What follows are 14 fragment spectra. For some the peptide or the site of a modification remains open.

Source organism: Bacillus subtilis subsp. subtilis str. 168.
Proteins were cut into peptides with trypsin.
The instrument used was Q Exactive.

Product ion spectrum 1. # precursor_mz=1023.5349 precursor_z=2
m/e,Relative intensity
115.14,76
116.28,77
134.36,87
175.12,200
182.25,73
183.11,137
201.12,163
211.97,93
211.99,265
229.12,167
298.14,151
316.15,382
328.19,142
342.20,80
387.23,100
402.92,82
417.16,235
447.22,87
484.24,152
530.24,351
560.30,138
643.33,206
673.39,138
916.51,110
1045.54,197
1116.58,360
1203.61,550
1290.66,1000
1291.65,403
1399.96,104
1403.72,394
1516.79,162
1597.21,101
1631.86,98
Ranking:
- LSDVDLLSSAETAALLE(me)ER (tentative)
- LSDVDLLSSAETAALLEE(me)R (tentative)
Matched peaks, taking the likeliest candidate: y1 at 175.12; b2-H2O at 183.11; b2 at 201.12; int. DL at 229.12; b3-H2O at 298.14; b3 at 316.15; int. VDL at 328.19; int. SDVD at 417.16; y3 at 447.22; b5 at 530.24; y4 at 560.30; b6 at 643.33; y5 at 673.39; y8 at 916.51; y9 at 1045.54; y10 at 1116.58; y11 at 1203.61; y12 at 1290.66; y13 at 1403.72; y15 at 1631.86

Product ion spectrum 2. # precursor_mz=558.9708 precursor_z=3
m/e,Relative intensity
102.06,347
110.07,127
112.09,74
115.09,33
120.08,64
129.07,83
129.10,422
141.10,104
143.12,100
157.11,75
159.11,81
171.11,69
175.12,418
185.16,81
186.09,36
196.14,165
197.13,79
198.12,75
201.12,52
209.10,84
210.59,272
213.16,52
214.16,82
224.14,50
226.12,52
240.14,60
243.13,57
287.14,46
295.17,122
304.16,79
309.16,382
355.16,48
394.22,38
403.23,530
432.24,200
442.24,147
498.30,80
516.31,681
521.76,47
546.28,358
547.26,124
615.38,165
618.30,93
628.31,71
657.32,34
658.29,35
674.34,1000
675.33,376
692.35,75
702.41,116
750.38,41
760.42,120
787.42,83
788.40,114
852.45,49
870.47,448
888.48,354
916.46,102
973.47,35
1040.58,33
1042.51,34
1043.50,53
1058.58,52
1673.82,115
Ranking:
- QIAHNAGLE(-h2o)GSVIVER (good)
Matched peaks: immonium E at 102.06; immonium H at 110.07; immonium R-NH3 at 112.09; int. AG at 129.07; int. GL-CO at 143.12; y1-H2O at 157.11; int. GL at 171.11; y1 at 175.12; int. VI-CO at 185.16; int. NA at 186.09; int. AH at 209.10; int. VI at 213.16; a2 at 214.16; b2-H2O at 224.14; y2-NH3 at 287.14; y2 at 304.16; b6-H2O++ at 309.16; int. E(-h2o)GSV at 355.16; b8-H2O++ at 394.22; y3 at 403.23; b4-H2O at 432.24; y4-H2O at 498.30; y4 at 516.31; b11-H2O++ at 521.76; b5-H2O at 546.28; b5-NH3 at 547.26; y5 at 615.38; b6-NH3 at 618.30; b7-H2O at 674.34; b7-NH3 at 675.33; b7 at 692.35; y6 at 702.41; b8-H2O at 787.42; b8-NH3 at 788.40; y8-H2O at 852.45; y8 at 870.47; b9 at 916.46; y10 at 1040.58; b11-H2O at 1042.51; b11-NH3 at 1043.50

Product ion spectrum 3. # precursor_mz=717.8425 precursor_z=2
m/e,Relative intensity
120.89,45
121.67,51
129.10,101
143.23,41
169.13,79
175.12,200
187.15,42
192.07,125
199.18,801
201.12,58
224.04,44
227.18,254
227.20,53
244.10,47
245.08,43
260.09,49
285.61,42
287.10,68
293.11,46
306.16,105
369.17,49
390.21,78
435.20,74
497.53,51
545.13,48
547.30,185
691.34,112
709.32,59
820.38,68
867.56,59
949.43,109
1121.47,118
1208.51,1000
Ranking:
- ILSGDEEE(me)IEMR (fair)
- ILSGDEEEIE(me)MR (speculative)
Matched peaks, taking the likeliest candidate: y1 at 175.12; a2 at 199.18; int. LS at 201.12; b2 at 227.18; int. DE at 245.08; int. SGD at 260.09; y2 at 306.16; y3 at 435.20; y5 at 691.34; p-NH3++ at 709.32; y6 at 820.38; y7 at 949.43; y9 at 1121.47; y10 at 1208.51

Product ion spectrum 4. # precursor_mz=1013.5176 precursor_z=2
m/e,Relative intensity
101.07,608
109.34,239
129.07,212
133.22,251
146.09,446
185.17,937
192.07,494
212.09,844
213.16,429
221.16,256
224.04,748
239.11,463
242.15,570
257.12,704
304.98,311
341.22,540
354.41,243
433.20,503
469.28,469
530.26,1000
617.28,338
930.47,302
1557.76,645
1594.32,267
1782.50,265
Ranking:
- VLQQPNC[+71.0371]LEVTISPN[+0.9840]GNK (tentative)
- VLQQPNC[+71.0371]LEVTISPNGN[+0.9840]K (speculative)
Matched peaks, taking the likeliest candidate: immonium Q at 101.07; a2 at 185.17; b2 at 213.16; int. LQ at 242.15; int. QQ at 257.12; b3 at 341.22; y4 at 433.20; b4 at 469.28; y5 at 530.26; y6 at 617.28; y9 at 930.47; y14 at 1557.76

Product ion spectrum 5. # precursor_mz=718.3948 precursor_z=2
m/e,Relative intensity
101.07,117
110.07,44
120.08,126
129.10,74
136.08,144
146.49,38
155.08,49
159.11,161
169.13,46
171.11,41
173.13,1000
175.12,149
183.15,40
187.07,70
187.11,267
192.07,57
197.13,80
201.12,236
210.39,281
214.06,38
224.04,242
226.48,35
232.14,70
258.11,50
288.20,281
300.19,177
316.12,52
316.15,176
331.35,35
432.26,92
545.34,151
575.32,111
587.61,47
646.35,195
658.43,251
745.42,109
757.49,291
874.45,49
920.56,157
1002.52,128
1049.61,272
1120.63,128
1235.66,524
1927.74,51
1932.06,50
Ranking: no reliable match

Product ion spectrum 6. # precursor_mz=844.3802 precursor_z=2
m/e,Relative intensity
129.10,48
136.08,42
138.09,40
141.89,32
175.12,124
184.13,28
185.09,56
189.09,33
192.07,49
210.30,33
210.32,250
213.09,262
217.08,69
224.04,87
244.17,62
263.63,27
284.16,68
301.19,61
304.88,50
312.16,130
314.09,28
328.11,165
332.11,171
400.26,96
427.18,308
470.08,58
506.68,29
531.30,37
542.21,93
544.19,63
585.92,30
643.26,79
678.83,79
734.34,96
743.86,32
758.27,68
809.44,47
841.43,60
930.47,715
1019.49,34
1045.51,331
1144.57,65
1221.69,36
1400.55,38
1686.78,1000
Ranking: no reliable match

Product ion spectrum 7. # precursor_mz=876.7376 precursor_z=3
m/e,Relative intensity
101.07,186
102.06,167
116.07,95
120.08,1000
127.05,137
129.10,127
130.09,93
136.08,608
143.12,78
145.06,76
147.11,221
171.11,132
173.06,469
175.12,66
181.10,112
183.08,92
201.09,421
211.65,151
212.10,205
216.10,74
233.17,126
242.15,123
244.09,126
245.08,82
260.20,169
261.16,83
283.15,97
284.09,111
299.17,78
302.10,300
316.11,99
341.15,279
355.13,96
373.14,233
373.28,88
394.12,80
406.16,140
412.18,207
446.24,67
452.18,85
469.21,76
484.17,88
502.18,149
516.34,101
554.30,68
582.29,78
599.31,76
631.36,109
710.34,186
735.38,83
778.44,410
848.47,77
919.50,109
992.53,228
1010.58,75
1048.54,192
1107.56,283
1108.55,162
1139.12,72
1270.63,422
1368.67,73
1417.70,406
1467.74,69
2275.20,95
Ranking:
- GDEAEPNEAGLQFYDDVFDE(me)LLK (good)
Matched peaks: immonium Q at 101.07; immonium E at 102.06; immonium F at 120.08; y1-H2O at 129.10; y1-NH3 at 130.09; immonium Y at 136.08; int. GL-CO at 143.12; a2 at 145.06; y1 at 147.11; int. GL at 171.11; b2 at 173.06; int. EA-H2O at 183.08; int. EA at 201.09; int. PN at 212.10; int. NE-CO at 216.10; int. LQ at 242.15; int. NE at 244.09; int. DE at 245.08; y2 at 260.20; b3-H2O at 284.09; int. GLQ at 299.17; b3 at 302.10; int. DEA at 316.11; int. EPN at 341.15; b4-H2O at 355.13; b4 at 373.14; y3 at 373.28; int. YDD at 394.12; int. FDE(me) at 406.16; int. AEPN at 412.18; int. GLQF at 446.24; int. PNEAG at 469.21; b5-H2O at 484.17; b5 at 502.18; y4 at 516.34; int. PNEAGL at 582.29; y5 at 631.36; y6 at 778.44; y8 at 992.53; y9 at 1107.56; y10 at 1270.63; y11 at 1417.70

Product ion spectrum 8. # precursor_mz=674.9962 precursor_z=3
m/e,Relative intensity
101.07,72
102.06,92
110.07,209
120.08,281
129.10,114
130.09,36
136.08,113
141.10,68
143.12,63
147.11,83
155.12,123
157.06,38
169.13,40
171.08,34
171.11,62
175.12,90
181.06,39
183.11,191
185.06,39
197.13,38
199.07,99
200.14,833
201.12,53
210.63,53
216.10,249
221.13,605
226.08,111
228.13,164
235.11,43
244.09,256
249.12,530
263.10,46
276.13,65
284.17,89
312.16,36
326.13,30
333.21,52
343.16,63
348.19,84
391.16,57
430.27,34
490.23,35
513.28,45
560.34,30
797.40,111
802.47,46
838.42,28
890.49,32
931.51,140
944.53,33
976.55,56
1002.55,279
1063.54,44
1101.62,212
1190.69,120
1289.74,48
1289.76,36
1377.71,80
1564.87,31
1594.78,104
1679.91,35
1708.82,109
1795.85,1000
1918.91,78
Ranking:
- NISDSEAE(me)VSRFDEAIAR (speculative)
- NISDSEAEVSRFDE(me)AIAR (speculative)
- NISDSEAEVSR(me)FDEAIAR (speculative)
- NISDSEAEVSRFD(me)EAIAR (speculative)
Matched peaks, taking the likeliest candidate: immonium E at 102.06; immonium F at 120.08; y1 at 175.12; a2 at 200.14; b2 at 228.13; y4 at 430.27; y14++ at 797.40; y12 at 1377.71; y15 at 1708.82; y16 at 1795.85

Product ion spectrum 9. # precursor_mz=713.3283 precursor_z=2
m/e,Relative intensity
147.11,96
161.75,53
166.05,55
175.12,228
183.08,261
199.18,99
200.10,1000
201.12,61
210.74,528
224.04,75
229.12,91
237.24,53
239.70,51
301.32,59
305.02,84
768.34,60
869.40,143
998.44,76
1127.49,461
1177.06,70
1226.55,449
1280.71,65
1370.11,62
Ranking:
- AQVEETTSE(me)FDR (speculative)
- AQVEETTSEFD(me)R (speculative)
Matched peaks, taking the likeliest candidate: y1 at 175.12; b2-NH3 at 183.08; b2 at 200.10; int. VE-CO at 201.12; int. VE at 229.12; y7 at 869.40; y8 at 998.44; y9 at 1127.49; y10 at 1226.55

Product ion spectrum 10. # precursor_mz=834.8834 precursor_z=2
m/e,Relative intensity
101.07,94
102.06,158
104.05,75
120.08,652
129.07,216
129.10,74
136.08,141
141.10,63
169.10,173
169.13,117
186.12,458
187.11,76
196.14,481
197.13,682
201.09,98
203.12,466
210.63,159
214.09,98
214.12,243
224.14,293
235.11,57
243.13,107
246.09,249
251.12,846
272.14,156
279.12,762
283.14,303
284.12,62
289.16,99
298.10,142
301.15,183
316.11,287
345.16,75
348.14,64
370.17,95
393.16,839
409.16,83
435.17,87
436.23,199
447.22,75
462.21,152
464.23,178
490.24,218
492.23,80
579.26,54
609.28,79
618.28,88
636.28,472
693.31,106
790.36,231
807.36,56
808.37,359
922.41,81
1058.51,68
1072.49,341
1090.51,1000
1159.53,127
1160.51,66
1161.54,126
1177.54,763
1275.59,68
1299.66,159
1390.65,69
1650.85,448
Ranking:
- FMNVSPANPGW(diox)FNR (good)
Matched peaks: immonium M at 104.05; immonium F at 120.08; int. PA-CO at 141.10; int. PA at 169.10; int. NV-CO at 186.12; int. VS at 187.11; int. NV at 214.12; int. MN at 246.09; a2 at 251.12; y2-NH3 at 272.14; b2 at 279.12; int. PAN at 283.14; y2 at 289.16; int. NVS at 301.15; int. MNV at 345.16; int. SPAN at 370.17; b3 at 393.16; y3 at 436.23; a4 at 464.23; b4 at 492.23; b5 at 579.26; y4-H2O at 636.28; y6 at 808.37; y7 at 922.41; y9 at 1090.51; y10-H2O at 1159.53; y10-NH3 at 1160.51; y10 at 1177.54; y12 at 1390.65

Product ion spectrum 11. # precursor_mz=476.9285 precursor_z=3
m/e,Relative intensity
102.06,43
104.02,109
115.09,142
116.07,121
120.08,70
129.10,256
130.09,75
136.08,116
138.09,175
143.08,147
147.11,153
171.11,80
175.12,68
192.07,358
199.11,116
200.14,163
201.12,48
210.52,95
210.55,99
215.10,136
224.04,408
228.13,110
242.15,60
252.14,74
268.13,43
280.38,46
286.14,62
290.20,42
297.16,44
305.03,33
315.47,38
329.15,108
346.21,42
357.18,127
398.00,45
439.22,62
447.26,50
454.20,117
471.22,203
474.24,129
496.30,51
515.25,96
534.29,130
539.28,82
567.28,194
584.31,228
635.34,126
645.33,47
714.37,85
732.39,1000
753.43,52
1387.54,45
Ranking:
- AAAE(me)NIIPTSTGAAK (fair)
Matched peaks: a2 at 115.09; y1-H2O at 129.10; y1-NH3 at 130.09; b2 at 143.08; y1 at 147.11; int. PT-CO at 171.11; int. PT at 199.11; y2-H2O at 200.14; y2-NH3 at 201.12; int. AE(me) at 215.10; int. NI at 228.13; int. AAE(me)-H2O at 268.13; int. AAE(me) at 286.14; int. AE(me)N at 329.15; y4 at 346.21; b4 at 357.18; y5 at 447.26; b5-NH3 at 454.20; b5 at 471.22; y6 at 534.29; b6-NH3 at 567.28; b6 at 584.31; y7 at 635.34; y8 at 732.39

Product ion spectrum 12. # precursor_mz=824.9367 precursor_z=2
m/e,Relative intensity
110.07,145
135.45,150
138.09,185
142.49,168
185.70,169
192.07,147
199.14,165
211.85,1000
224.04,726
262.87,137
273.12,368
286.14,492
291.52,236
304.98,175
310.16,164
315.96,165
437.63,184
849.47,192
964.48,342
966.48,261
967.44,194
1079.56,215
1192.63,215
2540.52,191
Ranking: none found

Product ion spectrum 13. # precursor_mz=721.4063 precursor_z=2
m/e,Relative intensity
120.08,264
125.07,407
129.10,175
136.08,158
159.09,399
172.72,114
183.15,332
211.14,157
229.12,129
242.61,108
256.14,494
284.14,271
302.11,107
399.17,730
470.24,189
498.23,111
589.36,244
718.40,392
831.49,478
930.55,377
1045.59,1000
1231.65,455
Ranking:
- IPWDVLEVISTR(me) (fair)
- IPWDVLE(me)VISTR (speculative)
Matched peaks, taking the likeliest candidate: immonium W at 159.09; a2 at 183.15; b2 at 211.14; int. EV at 229.12; int. PW-CO at 256.14; int. PW at 284.14; int. WD at 302.11; int. PWD at 399.17; int. PWDV at 498.23; y5 at 589.36; y6 at 718.40; y7 at 831.49; y8 at 930.55; y9 at 1045.59; y10 at 1231.65

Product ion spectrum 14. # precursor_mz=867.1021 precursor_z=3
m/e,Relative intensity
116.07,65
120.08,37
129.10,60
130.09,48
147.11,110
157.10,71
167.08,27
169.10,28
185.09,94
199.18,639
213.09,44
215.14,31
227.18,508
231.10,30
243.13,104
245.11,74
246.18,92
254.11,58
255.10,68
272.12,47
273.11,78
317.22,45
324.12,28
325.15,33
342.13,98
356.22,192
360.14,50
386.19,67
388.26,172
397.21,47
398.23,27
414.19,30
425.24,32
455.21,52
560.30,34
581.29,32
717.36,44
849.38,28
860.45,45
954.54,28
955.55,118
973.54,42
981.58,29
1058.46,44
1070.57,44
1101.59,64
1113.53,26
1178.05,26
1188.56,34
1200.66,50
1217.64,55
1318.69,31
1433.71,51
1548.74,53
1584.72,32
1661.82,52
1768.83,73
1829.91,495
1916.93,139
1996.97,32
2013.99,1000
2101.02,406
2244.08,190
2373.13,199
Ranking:
- LLEE(me)SPSPALDSEIREQMGDAAVK (good)
Matched peaks: y1-H2O at 129.10; y1-NH3 at 130.09; y1 at 147.11; int. SP-CO at 157.10; int. SP-H2O at 167.08; int. PA at 169.10; int. SP at 185.09; a2 at 199.18; int. E(me)S-H2O at 213.09; int. LE-CO at 215.14; b2 at 227.18; int. E(me)S at 231.10; int. LE at 243.13; int. EE(me)-CO at 245.11; y2 at 246.18; int. SPS-H2O at 254.11; int. EE(me)-H2O at 255.10; int. SPS at 272.12; int. EE(me) at 273.11; y3 at 317.22; int. EE(me)S-H2O at 342.13; b3 at 356.22; int. EE(me)S at 360.14; int. LEE(me) at 386.19; y4 at 388.26; int. PALD at 397.21; y6 at 560.30; int. PSPALD at 581.29; y13++ at 717.36; y21-H2O++ at 1113.53; y22-H2O++ at 1178.05; y11 at 1217.64; y13 at 1433.71; y14 at 1548.74; y15 at 1661.82; y17 at 1829.91; y18 at 1916.93; y19-NH3 at 1996.97; y19 at 2013.99; y20 at 2101.02; y21 at 2244.08; y22 at 2373.13